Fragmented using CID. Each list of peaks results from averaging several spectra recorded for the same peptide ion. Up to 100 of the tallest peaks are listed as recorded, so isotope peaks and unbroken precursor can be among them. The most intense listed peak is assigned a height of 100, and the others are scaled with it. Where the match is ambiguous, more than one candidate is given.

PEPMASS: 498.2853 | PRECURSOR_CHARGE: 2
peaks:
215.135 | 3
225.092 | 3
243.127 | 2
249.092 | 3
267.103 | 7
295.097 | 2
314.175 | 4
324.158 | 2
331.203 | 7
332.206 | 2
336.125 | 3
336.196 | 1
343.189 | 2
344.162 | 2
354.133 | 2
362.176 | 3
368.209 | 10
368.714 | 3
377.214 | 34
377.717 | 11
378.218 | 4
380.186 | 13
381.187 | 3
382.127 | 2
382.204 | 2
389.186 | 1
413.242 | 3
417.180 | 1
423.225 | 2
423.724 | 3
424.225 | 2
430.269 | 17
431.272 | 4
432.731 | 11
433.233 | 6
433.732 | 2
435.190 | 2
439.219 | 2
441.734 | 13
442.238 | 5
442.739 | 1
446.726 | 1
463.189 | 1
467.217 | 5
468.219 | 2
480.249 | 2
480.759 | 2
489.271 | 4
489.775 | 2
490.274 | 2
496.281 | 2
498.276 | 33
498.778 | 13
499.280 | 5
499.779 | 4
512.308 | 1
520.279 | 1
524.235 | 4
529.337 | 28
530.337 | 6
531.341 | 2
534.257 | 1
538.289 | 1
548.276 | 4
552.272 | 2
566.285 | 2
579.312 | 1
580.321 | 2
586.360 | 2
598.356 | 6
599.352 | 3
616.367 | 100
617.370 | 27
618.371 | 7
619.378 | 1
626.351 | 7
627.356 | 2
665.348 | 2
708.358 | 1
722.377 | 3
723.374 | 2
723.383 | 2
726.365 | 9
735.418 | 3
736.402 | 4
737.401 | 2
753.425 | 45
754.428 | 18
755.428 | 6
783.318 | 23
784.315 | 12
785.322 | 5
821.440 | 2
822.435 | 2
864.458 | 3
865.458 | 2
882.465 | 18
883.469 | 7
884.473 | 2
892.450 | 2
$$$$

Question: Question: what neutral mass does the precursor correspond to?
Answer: Computed: 994.556 Da. Method: (m/z − 1.00728) × 2.

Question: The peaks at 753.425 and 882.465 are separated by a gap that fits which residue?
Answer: The interval measures 129.040 and matches glutamate (E), residue mass 129.043.

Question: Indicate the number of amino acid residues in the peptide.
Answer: The peptide is 9 residues long.

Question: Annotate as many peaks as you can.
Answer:
331.203,y3
430.269,y4
529.337,y5
616.367,y6
753.425,y7
377.214,y7²⁺
882.465,y8
441.734,y8²⁺
243.127,b2
380.186,b3
467.217,b4
566.285,b5
665.348,b6
722.377,b7
821.440,b8
314.175,y3-NH3
413.242,y4-NH3
512.308,y5-NH3
598.356,y6-H2O
735.418,y7-H2O
736.402,y7-NH3
368.209,y7-H2O²⁺
864.458,y8-H2O
432.731,y8-H2O²⁺
362.176,b3-H2O
548.276,b5-H2O
215.135,a2
439.219,a4
538.289,a5
489.271,p-H2O²⁺
498.276,p²⁺
225.092,int HS
249.092,int EH-H2O
267.103,int EH
324.158,int HSV
336.125,int EHS-H2O
343.189,int SVVG
354.133,int EHS
423.225,int HSVV
332.206,y3 13C
368.714,y7-H2O²⁺ 13C
377.717,y7²⁺ 13C
378.218,y7²⁺ 13C2
381.187,b3 13C
431.272,y4 13C
433.233,y8-H2O²⁺ 13C
433.732,y8-H2O²⁺ 13C2
442.238,y8²⁺ 13C
442.739,y8²⁺ 13C2
468.219,b4 13C
489.775,p-H2O²⁺ 13C
490.274,p-H2O²⁺ 13C2
498.778,p²⁺ 13C
499.280,p²⁺ 13C2
499.779,p²⁺ 13C3
530.337,y5 13C
531.341,y5 13C2
599.352,y6-H2O 13C
617.370,y6 13C
618.371,y6 13C2
619.378,y6 13C3
723.374,b7 13C
723.383,b7 13C
737.401,y7-NH3 13C
754.428,y7 13C
755.428,y7 13C2
822.435,b8 13C
865.458,y8-H2O 13C
883.469,y8 13C
884.473,y8 13C2

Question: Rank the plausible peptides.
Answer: IEHSVVGVR
Conf.: confident, 99%
Also possible: none in contention

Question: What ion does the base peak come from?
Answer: Peak m/z 616.367 -> y6: the last 6 residues (SVVGVR), charge 1+.